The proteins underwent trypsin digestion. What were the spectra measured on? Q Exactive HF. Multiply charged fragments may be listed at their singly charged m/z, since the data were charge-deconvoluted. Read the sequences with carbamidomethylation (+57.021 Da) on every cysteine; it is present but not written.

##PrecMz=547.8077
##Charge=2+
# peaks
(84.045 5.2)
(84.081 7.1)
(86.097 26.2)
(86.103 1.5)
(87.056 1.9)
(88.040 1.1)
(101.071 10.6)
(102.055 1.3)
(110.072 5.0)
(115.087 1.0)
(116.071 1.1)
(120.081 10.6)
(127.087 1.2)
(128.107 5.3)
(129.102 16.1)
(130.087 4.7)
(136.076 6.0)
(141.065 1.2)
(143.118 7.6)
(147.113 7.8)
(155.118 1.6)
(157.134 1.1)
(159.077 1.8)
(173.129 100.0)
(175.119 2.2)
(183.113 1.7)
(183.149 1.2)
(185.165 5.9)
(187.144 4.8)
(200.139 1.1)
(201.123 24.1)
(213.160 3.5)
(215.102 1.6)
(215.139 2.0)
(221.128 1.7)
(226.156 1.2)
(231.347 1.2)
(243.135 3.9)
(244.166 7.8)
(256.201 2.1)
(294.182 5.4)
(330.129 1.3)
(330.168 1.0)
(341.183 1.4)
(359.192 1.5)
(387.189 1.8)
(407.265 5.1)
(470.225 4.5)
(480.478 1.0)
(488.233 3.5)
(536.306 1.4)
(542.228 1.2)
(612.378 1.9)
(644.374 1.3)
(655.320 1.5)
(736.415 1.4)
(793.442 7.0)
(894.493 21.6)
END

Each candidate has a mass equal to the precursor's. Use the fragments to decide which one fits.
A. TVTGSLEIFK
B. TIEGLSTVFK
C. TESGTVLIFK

It's A: TVTGSLEIFK.

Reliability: confident, 99%
Fragment ions: E-H2O immonium at 84.045; K-NH3 immonium at 84.081; L/I immonium at 86.097; E immonium at 102.055; F immonium at 120.081; y1-H2O at 129.102; y1-NH3 at 130.087; internal-TG-H2O at 141.065; y1 at 147.113; internal-TG at 159.077; a2 at 173.129; b2-H2O at 183.113; b2 at 201.123; internal-LE-CO at 215.139; internal-LE at 243.135; y2 at 294.182; internal-SLE at 330.168; b4-H2O at 341.183; b4 at 359.192; internal-GSLE at 387.189; y3 at 407.265; y4 at 536.306; y6 at 736.415; y7 at 793.442; y8 at 894.493